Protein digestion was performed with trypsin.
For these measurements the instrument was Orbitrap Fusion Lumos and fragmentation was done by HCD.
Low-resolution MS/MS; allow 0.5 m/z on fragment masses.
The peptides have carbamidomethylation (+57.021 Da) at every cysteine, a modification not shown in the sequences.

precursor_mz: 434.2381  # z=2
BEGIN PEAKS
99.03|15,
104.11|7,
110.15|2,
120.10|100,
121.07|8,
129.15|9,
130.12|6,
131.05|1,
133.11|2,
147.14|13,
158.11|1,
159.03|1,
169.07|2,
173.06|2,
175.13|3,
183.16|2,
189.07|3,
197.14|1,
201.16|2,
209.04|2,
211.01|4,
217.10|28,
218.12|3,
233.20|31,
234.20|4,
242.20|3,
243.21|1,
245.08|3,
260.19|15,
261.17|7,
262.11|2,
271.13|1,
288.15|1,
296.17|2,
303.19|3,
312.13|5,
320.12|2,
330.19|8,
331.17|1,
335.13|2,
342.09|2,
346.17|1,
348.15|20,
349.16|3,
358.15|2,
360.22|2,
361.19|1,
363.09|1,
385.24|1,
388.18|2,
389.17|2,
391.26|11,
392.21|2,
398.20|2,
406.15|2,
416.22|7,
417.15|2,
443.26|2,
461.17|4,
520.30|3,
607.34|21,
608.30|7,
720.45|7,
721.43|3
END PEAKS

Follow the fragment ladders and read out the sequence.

Precursor at m/z 434.2381 and 2+, hence neutral mass 866.462 Da.

The y-ion series, read from the C-terminus, with a start of 19.018 (water plus a proton):
y1 147.14: +128.12 = K/Q
y2 260.19: +113.05 = L/I
y4 520.30: +260.11 = a gap that fits E + M, or F + L/I, or L/I + M(+15.99), or P + Y (order open)
y5 607.34: +87.04 = S
y6 720.45: +113.11 = L/I
Last y ion to MH+: 147.02 = a mass that would fit F, or M(+15.99)

b series read N-terminus first; origin at a proton (1.007):
b 348.15: +347.14 = an unresolved gap
b 461.17: +113.02 = L/I
b 608.30: +147.13 = a mass that would fit F, or M(+15.99)
Subtracting water and the last b ion from MH+: 241.16 = a gap that fits K/Q + L/I (order open)

These steps get as far as {147.02}LSL{147.13}L(K/Q), leaving the gaps open. Leu and Ile weigh the same, so both are written L.

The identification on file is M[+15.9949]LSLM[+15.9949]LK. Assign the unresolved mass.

147.02 Da is M[+15.9949], whose residues add up to 147.035.
147.13 Da is M[+15.9949], whose residues add up to 147.035.
Total: 866.461 Da calculated, 866.462 Da from the precursor.

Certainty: 99%
What each peak is: 120.10 [a1]; 129.15 [y1-H2O]; 147.14 [y1]; 233.20 [a2]; 242.20 [y2-H2O]; 260.19 [y2]; 330.19 [b3-H2O]; 348.15 [b3]; 443.26 [b4-H2O]; 461.17 [b4]; 520.30 [y4]; 607.34 [y5]; 608.30 [b5]; 720.45 [y6]